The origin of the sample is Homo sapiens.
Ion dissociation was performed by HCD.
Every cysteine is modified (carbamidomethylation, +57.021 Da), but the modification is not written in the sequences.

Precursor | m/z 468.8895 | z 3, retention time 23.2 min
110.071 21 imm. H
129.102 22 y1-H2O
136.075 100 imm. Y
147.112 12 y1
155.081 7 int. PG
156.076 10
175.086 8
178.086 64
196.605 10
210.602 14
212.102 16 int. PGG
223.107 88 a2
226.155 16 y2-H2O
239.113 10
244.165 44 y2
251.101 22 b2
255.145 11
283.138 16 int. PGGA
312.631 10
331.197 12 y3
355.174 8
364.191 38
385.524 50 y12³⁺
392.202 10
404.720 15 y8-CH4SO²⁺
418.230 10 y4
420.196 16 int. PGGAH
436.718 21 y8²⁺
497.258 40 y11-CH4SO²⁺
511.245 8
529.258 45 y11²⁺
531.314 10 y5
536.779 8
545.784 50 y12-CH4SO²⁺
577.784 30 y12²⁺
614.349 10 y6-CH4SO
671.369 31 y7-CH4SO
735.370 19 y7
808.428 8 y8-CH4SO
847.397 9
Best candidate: YSPGGAHGM(+15.99)LSSPK (very strong, 99%)
Modified residues: oxidation on M9 | Cleavages seen: 9 of 13 | Taxon: Homo sapiens | Order taken from the database: Y1-S2, G4-A6, G8-M9